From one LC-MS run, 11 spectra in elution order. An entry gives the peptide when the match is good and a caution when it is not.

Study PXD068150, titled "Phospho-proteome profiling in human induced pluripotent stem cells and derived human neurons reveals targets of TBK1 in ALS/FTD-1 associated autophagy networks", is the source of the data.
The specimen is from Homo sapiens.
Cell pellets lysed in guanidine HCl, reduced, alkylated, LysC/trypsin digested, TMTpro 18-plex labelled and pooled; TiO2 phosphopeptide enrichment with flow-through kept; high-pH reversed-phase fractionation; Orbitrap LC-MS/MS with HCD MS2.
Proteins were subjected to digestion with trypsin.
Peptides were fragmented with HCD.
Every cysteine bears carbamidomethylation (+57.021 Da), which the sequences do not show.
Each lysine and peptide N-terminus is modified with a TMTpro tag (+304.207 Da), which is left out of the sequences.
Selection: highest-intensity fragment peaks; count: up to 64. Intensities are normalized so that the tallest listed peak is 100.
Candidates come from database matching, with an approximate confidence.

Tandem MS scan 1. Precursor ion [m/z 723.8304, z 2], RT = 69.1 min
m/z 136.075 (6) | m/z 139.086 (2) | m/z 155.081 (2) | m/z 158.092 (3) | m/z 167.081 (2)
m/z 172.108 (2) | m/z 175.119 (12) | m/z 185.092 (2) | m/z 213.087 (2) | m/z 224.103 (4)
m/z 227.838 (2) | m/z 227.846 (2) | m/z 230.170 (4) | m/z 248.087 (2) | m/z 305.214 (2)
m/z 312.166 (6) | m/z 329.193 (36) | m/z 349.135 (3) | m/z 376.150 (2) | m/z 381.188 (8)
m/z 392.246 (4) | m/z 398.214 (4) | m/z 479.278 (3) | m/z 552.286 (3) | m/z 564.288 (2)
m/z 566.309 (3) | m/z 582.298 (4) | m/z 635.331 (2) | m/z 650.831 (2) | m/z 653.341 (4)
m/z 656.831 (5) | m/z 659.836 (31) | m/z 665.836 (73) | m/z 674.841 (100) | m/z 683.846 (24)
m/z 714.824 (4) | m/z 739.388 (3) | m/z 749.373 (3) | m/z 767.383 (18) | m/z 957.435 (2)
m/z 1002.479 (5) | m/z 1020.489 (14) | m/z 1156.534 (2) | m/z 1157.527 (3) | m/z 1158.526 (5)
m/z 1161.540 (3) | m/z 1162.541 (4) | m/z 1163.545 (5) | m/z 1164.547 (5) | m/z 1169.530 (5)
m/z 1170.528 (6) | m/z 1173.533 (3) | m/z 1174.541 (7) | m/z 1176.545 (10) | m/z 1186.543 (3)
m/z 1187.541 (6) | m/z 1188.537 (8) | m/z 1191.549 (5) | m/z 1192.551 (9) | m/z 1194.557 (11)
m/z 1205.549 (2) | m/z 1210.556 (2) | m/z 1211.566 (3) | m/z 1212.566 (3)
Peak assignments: 155.08 [PG internal]; 158.09 [y1-NH3]; 167.08 [PS-H2O internal]; 175.12 [y1]; 185.09 [PS internal]; 305.21 [tag ion]; 312.17 [y3-NH3]; 329.19 [y3]; 392.25 [b1]; 398.21 [y4-H3PO4]; 479.28 [b2]; 566.31 [b3]; 582.30 [y6-H3PO4]; 635.33 [b4-H2O]; 653.34 [b4]; 674.84 [prec-H3PO4 2+]; 714.82 [prec-H2O 2+]; 739.39 [a5]; 749.37 [b5-H2O]; 767.38 [b5]; 957.44 [y10-H3PO4]; 1020.49 [b8-H3PO4]
Top hit: SSSSNPSS[+79.9663]PGR [highly likely]
Mods: phosphorylation on S8; Theoretical neutral mass: 1445.6472 Da; Backbone bonds with an ion: 7 of 10; Measured neutral mass: 1445.646 Da

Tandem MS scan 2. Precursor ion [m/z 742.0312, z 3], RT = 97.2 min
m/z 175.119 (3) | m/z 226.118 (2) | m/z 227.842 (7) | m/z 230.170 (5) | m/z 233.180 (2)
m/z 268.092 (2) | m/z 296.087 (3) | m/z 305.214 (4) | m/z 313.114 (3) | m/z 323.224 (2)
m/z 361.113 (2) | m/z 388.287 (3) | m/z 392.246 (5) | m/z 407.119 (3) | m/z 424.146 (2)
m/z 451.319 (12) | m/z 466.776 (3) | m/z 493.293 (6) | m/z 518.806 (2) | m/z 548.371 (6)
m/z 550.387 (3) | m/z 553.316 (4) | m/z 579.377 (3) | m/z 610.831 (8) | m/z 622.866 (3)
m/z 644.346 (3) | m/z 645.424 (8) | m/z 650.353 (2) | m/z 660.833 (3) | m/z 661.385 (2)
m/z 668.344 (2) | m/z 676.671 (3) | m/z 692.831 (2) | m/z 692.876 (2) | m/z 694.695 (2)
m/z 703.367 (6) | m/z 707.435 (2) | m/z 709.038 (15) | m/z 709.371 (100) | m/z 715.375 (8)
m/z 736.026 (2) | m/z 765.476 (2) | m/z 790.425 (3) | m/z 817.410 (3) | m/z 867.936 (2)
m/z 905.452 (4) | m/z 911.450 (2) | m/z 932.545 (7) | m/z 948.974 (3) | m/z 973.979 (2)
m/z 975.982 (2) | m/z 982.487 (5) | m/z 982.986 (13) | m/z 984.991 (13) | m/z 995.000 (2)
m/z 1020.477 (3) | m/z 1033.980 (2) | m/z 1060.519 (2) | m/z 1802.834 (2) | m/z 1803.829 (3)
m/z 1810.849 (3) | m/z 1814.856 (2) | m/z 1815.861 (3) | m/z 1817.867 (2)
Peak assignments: 305.21 [tag ion]; 392.25 [b1]; 451.32 [y1]; 493.29 [b2]; 518.81 [y6 2+]; 550.39 [y2]; 553.32 [y7-H3PO4 2+]; 610.83 [y8-H3PO4 2+]; 661.39 [b4]; 668.34 [y9-H3PO4 2+]; 709.04 [prec-H3PO4 3+]; 709.37 [prec-H3PO4 3+ isotope]; 736.03 [prec-NH3 3+]; 765.48 [y4]; 790.43 [b5]; 905.45 [b6]; 1020.48 [b7]
Top hit: STPAEDDS[+79.9663]RDSQVK via the M+1 peak [almost certain]
Mods: phosphorylation on S8; Theoretical neutral mass: 2222.0713 Da; Backbone bonds with an ion: 10 of 13; Measured neutral mass: 2223.072 Da (M+1 peak)

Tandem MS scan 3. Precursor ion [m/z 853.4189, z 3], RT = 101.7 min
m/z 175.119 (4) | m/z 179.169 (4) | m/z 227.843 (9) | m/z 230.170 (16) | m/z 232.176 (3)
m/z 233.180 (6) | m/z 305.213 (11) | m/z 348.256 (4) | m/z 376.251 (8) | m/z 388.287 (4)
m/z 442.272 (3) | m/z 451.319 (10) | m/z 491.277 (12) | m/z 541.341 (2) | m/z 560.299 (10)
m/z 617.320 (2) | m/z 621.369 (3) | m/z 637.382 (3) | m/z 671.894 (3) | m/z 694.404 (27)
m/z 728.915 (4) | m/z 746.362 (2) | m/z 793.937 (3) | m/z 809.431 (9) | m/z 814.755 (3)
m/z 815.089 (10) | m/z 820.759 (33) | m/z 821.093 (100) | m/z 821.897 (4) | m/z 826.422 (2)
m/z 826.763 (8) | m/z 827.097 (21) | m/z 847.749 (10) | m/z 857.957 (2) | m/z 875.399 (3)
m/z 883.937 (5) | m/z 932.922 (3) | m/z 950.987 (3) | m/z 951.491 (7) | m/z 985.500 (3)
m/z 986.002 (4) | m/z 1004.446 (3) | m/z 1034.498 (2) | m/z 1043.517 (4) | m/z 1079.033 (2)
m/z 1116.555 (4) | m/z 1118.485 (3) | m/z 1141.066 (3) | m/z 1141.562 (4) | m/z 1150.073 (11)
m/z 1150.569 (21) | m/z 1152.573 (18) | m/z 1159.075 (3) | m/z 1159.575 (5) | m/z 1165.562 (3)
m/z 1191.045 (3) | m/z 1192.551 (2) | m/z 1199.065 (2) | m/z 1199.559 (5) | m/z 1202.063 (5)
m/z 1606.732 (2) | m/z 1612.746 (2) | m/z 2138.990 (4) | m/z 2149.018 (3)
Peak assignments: 305.21 [tag ion]; 348.26 [a1]; 376.25 [b1]; 451.32 [y1]; 491.28 [b2]; 560.30 [b3-H2O]; 617.32 [b4-H2O]; 621.37 [y6 2+]; 637.38 [y3]; 694.40 [y4]; 746.36 [b5-H2O]; 809.43 [y5]; 820.76 [prec-H3PO4 3+]; 826.42 [b10-H3PO4 2+]; 847.75 [prec-NH3 3+]; 883.94 [b11-H3PO4 2+]; 932.92 [b11 2+]; 985.50 [y13-H3PO4 2+]; 986.00 [y13-H3PO4 2+ isotope]; 1004.45 [b7-H2O]; 1118.49 [b8-H2O]
Top hit: ADSGEEENT[+79.9663]KN[+0.9840]GGEK [more likely than not]
Measured neutral mass: 2557.235 Da

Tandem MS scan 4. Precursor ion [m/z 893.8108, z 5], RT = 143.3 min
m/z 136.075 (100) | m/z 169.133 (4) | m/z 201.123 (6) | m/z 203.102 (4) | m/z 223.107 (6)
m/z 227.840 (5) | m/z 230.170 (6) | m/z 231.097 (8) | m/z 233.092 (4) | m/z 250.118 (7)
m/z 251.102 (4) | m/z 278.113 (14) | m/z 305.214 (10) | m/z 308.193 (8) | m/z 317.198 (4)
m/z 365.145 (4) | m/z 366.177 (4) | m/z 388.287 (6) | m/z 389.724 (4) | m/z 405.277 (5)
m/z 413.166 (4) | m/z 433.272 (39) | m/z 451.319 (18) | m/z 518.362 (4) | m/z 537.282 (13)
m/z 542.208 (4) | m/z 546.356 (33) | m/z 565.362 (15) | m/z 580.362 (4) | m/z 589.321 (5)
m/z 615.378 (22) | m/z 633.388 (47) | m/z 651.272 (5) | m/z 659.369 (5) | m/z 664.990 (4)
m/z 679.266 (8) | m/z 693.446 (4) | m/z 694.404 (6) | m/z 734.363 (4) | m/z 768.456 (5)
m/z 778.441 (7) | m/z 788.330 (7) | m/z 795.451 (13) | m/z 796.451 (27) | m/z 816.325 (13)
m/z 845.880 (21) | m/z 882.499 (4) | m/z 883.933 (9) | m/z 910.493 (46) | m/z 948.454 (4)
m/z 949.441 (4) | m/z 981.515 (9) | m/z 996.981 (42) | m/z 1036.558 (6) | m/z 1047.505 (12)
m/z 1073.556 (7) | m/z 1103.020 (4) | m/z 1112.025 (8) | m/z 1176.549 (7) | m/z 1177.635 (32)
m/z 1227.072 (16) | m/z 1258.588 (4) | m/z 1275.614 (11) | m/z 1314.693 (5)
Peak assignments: 136.08 [imm Y]; 201.12 [IS internal]; 203.10 [TE-CO internal]; 223.11 [SY-CO internal]; 231.10 [TE internal]; 233.09 [SY-H2O internal]; 250.12 [YN-CO internal]; 251.10 [SY internal]; 278.11 [YN internal]; 305.21 [tag ion]; 365.15 [SYN internal]; 405.28 [a1]; 413.17 [PEGE internal]; 433.27 [b1]; 451.32 [y1]; 518.36 [a2]; 542.21 [PEGEE internal]; 546.36 [b2]; 565.36 [y2]; 589.32 [y8 2+]; 615.38 [b3-H2O]; 633.39 [b3]; 664.99 [y15 3+]; 679.27 [PEGEEH internal]; 694.40 [y3]; 768.46 [a4]; 778.44 [b4-H2O]; 795.45 [y4]; 796.45 [b4]; 882.50 [a5]; 883.93 [y13 2+]; 910.49 [b5]; 948.45 [y14 2+]; 981.52 [y6]; 996.98 [y15 2+]; 1047.51 [y16 2+]; 1073.56 [b6]; 1103.02 [y17-H2O 2+]; 1112.03 [y17 2+]; 1176.55 [y18 2+]; 1177.64 [y8]; 1227.07 [y19 2+]; 1258.59 [b8-NH3]; 1275.61 [b8]; 1314.69 [y9]
Top hit: QISYNYSDLDQS[+79.9663]NVTEETPEGEEHHPVADTENK via the M+1 peak [more likely than not] or QISYNYSDLDQSNVT[+79.9663]EETPEGEEHHPVADTENK via the M+1 peak [less likely] or QISYNYSDLDQS[+79.9663]N[+0.9840]VTEETPEGEEHHPVADTENK [less likely]
Measured neutral mass: 4464.018 Da (M+1 peak)

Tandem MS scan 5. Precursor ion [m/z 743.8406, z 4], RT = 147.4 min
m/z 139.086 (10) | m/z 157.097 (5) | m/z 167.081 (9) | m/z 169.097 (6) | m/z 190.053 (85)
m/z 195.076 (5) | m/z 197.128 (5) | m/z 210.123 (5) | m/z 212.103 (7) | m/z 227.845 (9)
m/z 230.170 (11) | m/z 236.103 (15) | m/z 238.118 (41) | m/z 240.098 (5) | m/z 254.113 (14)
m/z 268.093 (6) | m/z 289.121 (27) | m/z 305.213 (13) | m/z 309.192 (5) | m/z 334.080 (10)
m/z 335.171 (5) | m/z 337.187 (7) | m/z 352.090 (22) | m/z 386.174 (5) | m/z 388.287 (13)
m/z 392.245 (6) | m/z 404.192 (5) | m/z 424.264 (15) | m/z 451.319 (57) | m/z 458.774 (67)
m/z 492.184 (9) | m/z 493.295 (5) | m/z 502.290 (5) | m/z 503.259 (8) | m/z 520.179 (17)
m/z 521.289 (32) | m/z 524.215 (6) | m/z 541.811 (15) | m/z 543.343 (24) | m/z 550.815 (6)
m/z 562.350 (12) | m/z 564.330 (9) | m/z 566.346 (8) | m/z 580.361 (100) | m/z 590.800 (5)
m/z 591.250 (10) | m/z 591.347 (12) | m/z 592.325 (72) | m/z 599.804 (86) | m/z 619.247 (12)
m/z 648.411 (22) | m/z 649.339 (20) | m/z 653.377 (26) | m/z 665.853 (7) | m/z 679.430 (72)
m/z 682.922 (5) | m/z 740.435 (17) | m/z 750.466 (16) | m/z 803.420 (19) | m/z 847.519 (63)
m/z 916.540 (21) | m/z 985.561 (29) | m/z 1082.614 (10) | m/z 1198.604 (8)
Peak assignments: 305.21 [tag ion]; 392.25 [b1]; 451.32 [y1]; 493.30 [a2]; 521.29 [b2]; 543.34 [y4 2+]; 564.33 [a3]; 566.35 [y2]; 592.33 [b3]; 648.41 [y6 2+]; 653.38 [y3]; 682.92 [y7-H3PO4 2+]; 740.44 [y8-H3PO4 2+]; 803.42 [b5]
Top hit: SEAPNS[+79.9663]S[+79.9663]EEDS[+79.9663]PIKSDK [highly likely]
Mods: phosphorylation on S6, phosphorylation on S7 and phosphorylation on S11; Theoretical neutral mass: 2971.3324 Da; Backbone bonds with an ion: 9 of 16; Measured neutral mass: 2971.333 Da

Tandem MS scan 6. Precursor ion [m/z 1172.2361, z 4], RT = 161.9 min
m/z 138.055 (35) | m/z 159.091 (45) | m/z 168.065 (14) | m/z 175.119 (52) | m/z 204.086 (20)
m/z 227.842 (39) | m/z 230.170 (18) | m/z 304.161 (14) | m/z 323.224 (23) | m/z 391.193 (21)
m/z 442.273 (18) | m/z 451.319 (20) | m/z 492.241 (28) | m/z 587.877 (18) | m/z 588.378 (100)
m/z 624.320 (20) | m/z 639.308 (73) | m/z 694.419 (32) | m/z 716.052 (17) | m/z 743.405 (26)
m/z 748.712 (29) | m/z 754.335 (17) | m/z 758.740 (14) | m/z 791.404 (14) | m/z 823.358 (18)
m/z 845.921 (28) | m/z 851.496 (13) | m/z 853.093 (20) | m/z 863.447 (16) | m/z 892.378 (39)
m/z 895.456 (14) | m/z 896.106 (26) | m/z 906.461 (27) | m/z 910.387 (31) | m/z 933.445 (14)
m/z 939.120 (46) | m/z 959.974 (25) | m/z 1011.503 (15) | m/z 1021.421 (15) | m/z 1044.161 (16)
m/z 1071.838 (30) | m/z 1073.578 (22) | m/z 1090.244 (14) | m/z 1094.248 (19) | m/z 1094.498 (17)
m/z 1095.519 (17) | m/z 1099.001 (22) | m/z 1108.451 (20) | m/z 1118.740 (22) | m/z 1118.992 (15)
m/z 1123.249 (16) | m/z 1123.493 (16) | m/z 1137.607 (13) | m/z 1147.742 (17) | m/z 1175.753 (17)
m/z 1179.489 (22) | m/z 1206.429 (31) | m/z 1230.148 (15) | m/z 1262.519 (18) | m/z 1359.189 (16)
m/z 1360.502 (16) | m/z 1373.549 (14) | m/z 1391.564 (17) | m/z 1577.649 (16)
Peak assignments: 159.09 [imm W]; 175.12 [y1]; 304.16 [y2]; 391.19 [y3]; 492.24 [y4]; 588.38 [b6-H3PO4 2+]; 639.31 [y5]; 694.42 [b8-H3PO4 2+]; 743.41 [b8 2+]; 748.71 [b15 3+]; 754.34 [y6]; 791.40 [b16 3+]; 823.36 [y7-H3PO4]; 851.50 [b11-H3PO4 2+]; 853.09 [b18 3+]; 896.11 [b19 3+]; 910.39 [y8-H3PO4]; 939.12 [b20 3+]; 1044.16 [b22 3+]; 1073.58 [b15-H3PO4 2+]; 1137.61 [b16-H3PO4 2+]; 1147.74 [prec-H3PO4 4+]; 1175.75 [b6-H3PO4]; 1206.43 [y10-H3PO4]; 1230.15 [b18-H3PO4 2+]; 1359.19 [b20-H3PO4 2+]
Top hit: RAAAKS[+79.9663]PDLSNQNSDQANEEWET[+79.9663]AS[+79.9663]ESS[+79.9663]DFTSER [more likely than not] or RAAAKS[+79.9663]PDLSNQNSDQANEEWET[+79.9663]ASES[+79.9663]S[+79.9663]DFTSER [less likely] or RAAAKS[+79.9663]PDLSNQNSDQANEEWET[+79.9663]AS[+79.9663]ES[+79.9663]SDFTSER [less likely]
Measured neutral mass: 4684.915 Da

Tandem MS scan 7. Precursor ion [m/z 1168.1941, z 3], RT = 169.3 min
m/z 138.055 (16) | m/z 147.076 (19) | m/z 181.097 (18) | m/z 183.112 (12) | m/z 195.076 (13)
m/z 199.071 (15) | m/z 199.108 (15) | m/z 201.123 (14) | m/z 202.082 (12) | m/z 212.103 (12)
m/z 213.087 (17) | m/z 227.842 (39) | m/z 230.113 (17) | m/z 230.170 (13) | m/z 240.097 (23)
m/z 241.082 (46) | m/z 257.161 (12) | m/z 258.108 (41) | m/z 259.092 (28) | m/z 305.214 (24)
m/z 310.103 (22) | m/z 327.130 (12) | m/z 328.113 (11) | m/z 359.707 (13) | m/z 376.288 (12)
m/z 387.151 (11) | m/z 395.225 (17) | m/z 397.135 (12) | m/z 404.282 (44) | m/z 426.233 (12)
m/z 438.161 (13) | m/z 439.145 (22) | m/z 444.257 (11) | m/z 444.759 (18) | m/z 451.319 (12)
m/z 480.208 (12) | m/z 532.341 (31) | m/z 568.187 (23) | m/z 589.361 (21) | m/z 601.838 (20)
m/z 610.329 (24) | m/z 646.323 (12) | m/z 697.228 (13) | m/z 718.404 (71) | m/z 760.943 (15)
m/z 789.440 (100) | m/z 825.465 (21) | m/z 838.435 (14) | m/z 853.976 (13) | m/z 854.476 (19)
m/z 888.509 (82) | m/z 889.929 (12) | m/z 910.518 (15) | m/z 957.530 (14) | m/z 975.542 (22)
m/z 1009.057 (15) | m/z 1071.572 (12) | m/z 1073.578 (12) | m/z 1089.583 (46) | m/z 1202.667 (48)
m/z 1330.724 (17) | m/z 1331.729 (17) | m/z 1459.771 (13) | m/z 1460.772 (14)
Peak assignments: 240.10 [GEA-H2O internal]; 258.11 [GEA internal]; 305.21 [tag ion]; 376.29 [a1]; 387.15 [QEE internal]; 404.28 [b1]; 426.23 [PTVQ internal]; 532.34 [b2]; 589.36 [b3]; 718.40 [b4]; 789.44 [b5]; 888.51 [b6]; 957.53 [b7-H2O]; 975.54 [b7]; 1071.57 [b8-H2O]; 1089.58 [b8]; 1202.67 [b9]; 1330.72 [b10]; 1331.73 [b10 isotope]; 1459.77 [b11]; 1460.77 [b11 isotope]
Top hit: VQGEAVSNIQENTQT[+79.9663]PTVQEESEEEEVD [about even] or VQGEAVSNIQENTQTPTVQEES[+79.9663]EEEEVD [less likely] or VQGEAVSNIQENTQTPT[+79.9663]VQEESEEEEVD [less likely] or VQGEAVSNIQENT[+79.9663]QTPTVQEESEEEEVD [less likely]
Measured neutral mass: 3501.560 Da

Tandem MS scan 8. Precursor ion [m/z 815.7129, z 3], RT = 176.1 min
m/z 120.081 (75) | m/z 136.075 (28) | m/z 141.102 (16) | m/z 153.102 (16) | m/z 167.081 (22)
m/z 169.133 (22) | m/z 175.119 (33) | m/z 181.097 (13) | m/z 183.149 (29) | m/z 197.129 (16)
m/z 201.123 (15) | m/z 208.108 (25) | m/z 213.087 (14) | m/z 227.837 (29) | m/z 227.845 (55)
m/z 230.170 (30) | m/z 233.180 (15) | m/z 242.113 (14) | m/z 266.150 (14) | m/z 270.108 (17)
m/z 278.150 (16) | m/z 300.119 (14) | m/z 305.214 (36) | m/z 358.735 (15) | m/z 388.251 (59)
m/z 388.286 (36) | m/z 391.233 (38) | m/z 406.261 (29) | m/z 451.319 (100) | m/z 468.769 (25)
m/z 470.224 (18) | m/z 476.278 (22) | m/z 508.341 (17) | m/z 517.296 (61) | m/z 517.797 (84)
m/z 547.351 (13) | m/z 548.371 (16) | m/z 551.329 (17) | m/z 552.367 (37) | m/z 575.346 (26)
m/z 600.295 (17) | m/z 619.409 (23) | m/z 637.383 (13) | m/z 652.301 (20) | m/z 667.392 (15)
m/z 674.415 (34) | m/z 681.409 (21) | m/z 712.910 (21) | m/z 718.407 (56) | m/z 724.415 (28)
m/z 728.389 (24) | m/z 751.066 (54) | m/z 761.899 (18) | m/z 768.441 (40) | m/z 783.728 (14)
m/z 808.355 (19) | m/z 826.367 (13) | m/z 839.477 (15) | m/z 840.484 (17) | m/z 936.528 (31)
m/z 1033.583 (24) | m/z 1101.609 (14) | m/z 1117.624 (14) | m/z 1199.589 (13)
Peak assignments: 266.15 [PPA internal]; 305.21 [tag ion]; 451.32 [y1]; 468.77 [y6 2+]; 517.30 [y7 2+]; 552.37 [y2]; 652.30 [b3-H2O]; 681.41 [y3]; 768.44 [y4]; 826.37 [b5-H3PO4]; 839.48 [y5]; 936.53 [y6]; 1033.58 [y7]
Top hit: T[+79.9663]PSSS[+79.9663]PPIT[+79.9663]PPASETK [about even] or TPSS[+79.9663]S[+79.9663]PPIT[+79.9663]PPASETK [less likely] or TPS[+79.9663]SS[+79.9663]PPIT[+79.9663]PPASETK [less likely] or T[+79.9663]PS[+79.9663]SS[+79.9663]PPITPPASETK [less likely]
Measured neutral mass: 2444.117 Da

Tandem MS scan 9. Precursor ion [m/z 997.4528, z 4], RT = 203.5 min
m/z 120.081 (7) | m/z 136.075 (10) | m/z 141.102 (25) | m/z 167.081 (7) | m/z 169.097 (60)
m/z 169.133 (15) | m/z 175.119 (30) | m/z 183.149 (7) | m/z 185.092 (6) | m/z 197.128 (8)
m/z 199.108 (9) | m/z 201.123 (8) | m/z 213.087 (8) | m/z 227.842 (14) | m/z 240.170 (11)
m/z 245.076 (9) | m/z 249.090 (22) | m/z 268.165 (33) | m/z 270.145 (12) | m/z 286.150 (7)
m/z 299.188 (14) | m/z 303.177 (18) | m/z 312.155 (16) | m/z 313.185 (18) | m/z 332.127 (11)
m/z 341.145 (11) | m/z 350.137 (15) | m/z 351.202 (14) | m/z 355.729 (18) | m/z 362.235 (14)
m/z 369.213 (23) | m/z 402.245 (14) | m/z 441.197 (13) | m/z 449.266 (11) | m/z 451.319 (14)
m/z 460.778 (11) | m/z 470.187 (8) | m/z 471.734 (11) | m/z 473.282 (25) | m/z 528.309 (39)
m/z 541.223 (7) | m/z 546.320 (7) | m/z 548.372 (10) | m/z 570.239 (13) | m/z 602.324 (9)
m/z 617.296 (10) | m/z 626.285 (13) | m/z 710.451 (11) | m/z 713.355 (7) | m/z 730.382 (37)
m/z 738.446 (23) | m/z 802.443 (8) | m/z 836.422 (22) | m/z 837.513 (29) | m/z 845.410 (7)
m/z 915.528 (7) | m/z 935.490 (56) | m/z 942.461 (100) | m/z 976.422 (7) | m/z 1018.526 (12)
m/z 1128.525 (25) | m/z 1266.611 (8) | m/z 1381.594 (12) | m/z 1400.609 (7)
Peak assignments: 141.10 [PA-CO internal]; 169.10 [PA internal]; 169.13 [VP-CO internal]; 175.12 [y1]; 185.09 [PD-CO internal]; 197.13 [VP internal]; 199.11 [TP internal]; 201.12 [VT internal]; 213.09 [PD internal]; 245.08 [DE internal]; 249.09 [TM[+15.9949] internal]; 268.17 [PAV internal]; 286.15 [y2-NH3]; 303.18 [y2]; 312.16 [PVD internal]; 341.15 [PDQ internal]; 362.24 [b1]; 369.21 [PAVT internal]; 402.25 [y3]; 441.20 [PVDE internal]; 470.19 [EPDQ internal]; 471.73 [y8 2+]; 473.28 [y4]; 528.31 [b3-H3PO4]; 541.22 [PDQEA internal]; 570.24 [PVDEE internal]; 602.32 [y5]; 626.29 [b3]; 713.36 [y6-NH3]; 730.38 [y6]; 738.45 [b5-H3PO4]; 836.42 [b5]; 837.51 [b6-H3PO4]; 845.41 [y7]; 935.49 [b6]; 942.46 [y8]; 1018.53 [b7-H2O]; 1128.53 [y10]; 1266.61 [b9-H3PO4]
Top hit: GPS[+79.9663]PLVTM[+15.9949]T[+79.9663]PAVPAVTPVDEESSDGEPDQEAVQR via the M+1 peak [about even] or GPS[+79.9663]PLVT[+79.9663]M[+15.9949]TPAVPAVTPVDEESSDGEPDQEAVQR via the M+1 peak [less likely] or GPS[+79.9663]PLVTM[+15.9949]TPAVPAVT[+79.9663]PVDEESSDGEPDQEAVQR via the M+1 peak [less likely]
Measured neutral mass: 3985.782 Da (M+1 peak)

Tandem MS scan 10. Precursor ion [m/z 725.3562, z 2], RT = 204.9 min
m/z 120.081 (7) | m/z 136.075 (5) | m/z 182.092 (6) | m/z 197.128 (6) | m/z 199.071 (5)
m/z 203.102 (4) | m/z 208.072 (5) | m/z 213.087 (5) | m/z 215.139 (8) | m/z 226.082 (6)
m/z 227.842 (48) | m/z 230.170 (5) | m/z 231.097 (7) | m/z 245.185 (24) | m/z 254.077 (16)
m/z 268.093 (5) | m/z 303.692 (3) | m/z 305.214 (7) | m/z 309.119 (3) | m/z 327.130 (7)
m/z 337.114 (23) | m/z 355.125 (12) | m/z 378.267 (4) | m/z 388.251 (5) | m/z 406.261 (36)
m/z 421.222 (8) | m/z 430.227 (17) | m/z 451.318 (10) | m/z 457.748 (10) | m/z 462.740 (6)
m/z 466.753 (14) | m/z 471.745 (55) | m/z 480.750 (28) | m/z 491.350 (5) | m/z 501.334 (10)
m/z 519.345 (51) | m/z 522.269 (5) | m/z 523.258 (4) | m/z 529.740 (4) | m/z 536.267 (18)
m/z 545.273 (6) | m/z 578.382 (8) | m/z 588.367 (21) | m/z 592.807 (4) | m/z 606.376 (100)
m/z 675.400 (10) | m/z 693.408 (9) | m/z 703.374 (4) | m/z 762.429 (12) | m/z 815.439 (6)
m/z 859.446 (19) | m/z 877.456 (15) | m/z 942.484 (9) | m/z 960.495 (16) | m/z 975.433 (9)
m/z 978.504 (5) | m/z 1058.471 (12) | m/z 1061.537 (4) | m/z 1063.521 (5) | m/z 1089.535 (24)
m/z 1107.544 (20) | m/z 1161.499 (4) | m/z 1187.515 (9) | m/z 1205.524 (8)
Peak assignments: 203.10 [TE-CO internal]; 213.09 [TE-H2O internal]; 231.10 [TE internal]; 245.19 [y2]; 305.21 [tag ion]; 378.27 [a1]; 406.26 [b1]; 491.35 [a2]; 501.33 [b2-H2O]; 519.35 [b2]; 578.38 [a3]; 588.37 [b3-H2O]; 606.38 [b3]; 675.40 [b4-H2O]; 693.41 [b4]; 762.43 [b5-H3PO4]; 877.46 [b6-H3PO4]; 975.43 [b6]; 978.50 [b7-H3PO4]; 1058.47 [b7-H2O]; 1107.54 [b8-H3PO4]; 1187.52 [b8-H2O]; 1205.52 [b8]
Top hit: TLSSS[+79.9663]DTELL [highly likely]
Mods: phosphorylation on S5; Theoretical neutral mass: 1448.6972 Da; Backbone bonds with an ion: 6 of 9; Measured neutral mass: 1448.698 Da

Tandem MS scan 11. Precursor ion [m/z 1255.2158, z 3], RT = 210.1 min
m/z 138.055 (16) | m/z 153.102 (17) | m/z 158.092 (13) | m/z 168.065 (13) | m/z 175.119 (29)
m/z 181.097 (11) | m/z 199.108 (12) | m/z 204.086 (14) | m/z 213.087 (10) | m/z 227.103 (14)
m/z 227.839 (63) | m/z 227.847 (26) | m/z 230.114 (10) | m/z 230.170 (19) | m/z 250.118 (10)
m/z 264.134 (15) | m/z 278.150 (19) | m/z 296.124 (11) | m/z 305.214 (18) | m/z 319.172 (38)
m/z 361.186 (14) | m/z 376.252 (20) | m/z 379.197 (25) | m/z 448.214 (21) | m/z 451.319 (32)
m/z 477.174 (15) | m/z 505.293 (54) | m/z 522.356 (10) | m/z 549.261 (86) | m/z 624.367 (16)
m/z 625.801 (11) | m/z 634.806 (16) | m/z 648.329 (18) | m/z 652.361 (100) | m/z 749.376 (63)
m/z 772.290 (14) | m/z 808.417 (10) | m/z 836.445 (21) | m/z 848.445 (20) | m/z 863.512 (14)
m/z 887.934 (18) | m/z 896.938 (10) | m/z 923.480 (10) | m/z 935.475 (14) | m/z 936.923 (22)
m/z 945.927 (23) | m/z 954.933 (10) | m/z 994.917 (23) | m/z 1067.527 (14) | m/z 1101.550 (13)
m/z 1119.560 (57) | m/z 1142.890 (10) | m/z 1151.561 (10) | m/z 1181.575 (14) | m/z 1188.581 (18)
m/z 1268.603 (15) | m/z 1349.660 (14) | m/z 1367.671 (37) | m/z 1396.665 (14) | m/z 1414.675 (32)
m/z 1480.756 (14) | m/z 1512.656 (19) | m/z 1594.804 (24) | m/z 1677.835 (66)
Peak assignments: 158.09 [y1-NH3]; 175.12 [y1]; 181.10 [PT-H2O internal]; 199.11 [PT internal]; 227.10 [PE internal]; 305.21 [tag ion]; 319.17 [y3]; 376.25 [b1]; 448.21 [y4]; 477.17 [T[+79.9663]PPT internal]; 505.29 [b2]; 549.26 [y5]; 624.37 [a3]; 648.33 [y6]; 652.36 [b3]; 749.38 [y7]; 836.45 [b5]; 848.45 [y8]; 923.48 [b6]; 935.48 [y9]; 945.93 [y18-H3PO4 2+]; 994.92 [y18 2+]; 1067.53 [b8]; 1101.55 [y11-H2O]; 1119.56 [y11]; 1181.58 [b9]; 1188.58 [y12-H3PO4]; 1268.60 [b10]; 1349.66 [b11-H2O]; 1367.67 [b11]; 1414.68 [y14-H3PO4]; 1480.76 [b12]; 1512.66 [y14]; 1594.80 [b13]; 1677.84 [b14-H3PO4]
Top hit: AEFPSSGSNSVLNT[+79.9663]PPTT[+79.9663]PES[+79.9663]PSSVTVTEGSR [highly likely] or AEFPSSGSNSVLNT[+79.9663]PPT[+79.9663]TPES[+79.9663]PSSVTVTEGSR [less likely]
Mods: phosphorylation on T14, phosphorylation on T18 and phosphorylation on S21; Theoretical neutral mass: 3762.6276 Da; Backbone bonds with an ion: 22 of 31; Measured neutral mass: 3762.626 Da